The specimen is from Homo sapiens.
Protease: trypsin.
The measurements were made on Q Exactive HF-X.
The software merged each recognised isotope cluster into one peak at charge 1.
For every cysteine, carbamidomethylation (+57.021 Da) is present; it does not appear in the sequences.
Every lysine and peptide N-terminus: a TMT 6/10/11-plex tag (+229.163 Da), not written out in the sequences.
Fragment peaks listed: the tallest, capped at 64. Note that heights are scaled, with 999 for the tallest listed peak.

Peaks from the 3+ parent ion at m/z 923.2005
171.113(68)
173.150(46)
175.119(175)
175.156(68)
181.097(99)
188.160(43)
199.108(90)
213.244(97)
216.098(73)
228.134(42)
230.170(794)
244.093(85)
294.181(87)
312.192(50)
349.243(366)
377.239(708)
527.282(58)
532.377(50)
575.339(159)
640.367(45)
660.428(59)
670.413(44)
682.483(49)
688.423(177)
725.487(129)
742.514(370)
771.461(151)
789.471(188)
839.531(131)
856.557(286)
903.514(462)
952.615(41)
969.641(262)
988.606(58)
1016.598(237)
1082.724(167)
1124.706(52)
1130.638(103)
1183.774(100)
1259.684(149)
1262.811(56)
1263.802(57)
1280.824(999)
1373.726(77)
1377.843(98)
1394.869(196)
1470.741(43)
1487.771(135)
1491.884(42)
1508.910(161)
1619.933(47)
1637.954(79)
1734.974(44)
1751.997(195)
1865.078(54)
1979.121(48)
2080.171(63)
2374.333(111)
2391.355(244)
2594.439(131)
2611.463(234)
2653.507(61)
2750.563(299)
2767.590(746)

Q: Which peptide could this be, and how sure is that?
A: FPTLTNINENNPTLLNPIKR, probability 99%

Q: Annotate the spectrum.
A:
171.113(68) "internal PT-CO"
173.150(46) "?"
175.119(175) "y1"
175.156(68) "?"
181.097(99) "internal PT-H2O"
188.160(43) "?"
199.108(90) "internal PT"
213.244(97) "?"
216.098(73) "internal TN"
228.134(42) "internal NI"
230.170(794) "whole tag"
244.093(85) "internal NE"
294.181(87) "internal PTL-H2O"
312.192(50) "internal PTL"
349.243(366) "a1"
377.239(708) "b1"
527.282(58) "internal PTLTN"
532.377(50) "y2"
575.339(159) "b3"
640.367(45) "internal PTLTNI"
660.428(59) "a4"
670.413(44) "b4-H2O"
682.483(49) "?"
688.423(177) "b4"
725.487(129) "y4-NH3"
742.514(370) "y4"
771.461(151) "b5-H2O"
789.471(188) "b5"
839.531(131) "y5-NH3"
856.557(286) "y5"
903.514(462) "b6"
952.615(41) "y6-NH3"
969.641(262) "y6"
988.606(58) "a7"
1016.598(237) "b7"
1082.724(167) "y7"
1124.706(52) "?"
1130.638(103) "b8"
1183.774(100) "y8"
1259.684(149) "b9"
1262.811(56) "y9-H2O"
1263.802(57) "y9-NH3"
1280.824(999) "y9"
1373.726(77) "b10"
1377.843(98) "y10-NH3"
1394.869(196) "y10"
1470.741(43) "b11-NH3"
1487.771(135) "b11"
1491.884(42) "y11-NH3"
1508.910(161) "y11"
1619.933(47) "y12-H2O"
1637.954(79) "y12"
1734.974(44) "y13-NH3"
1751.997(195) "y13"
1865.078(54) "y14"
1979.121(48) "y15"
2080.171(63) "y16"
2374.333(111) "y19-NH3"
2391.355(244) "y19"
2594.439(131) "?"
2611.463(234) "?"
2653.507(61) "?"
2750.563(299) "?"
2767.590(746) "parent"

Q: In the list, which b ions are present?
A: b1, b3, b4, b5, b6, b7, b8, b9, b10 and b11.

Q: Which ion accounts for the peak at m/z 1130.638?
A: The peak at m/z 1130.638 belongs to b8, i.e. the first 8 residues (FPTLTNIN), charge 1+.

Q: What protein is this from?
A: NADH-ubiquinone oxidoreductase chain 5 (MT-ND5, P03915), residues 437 to 456.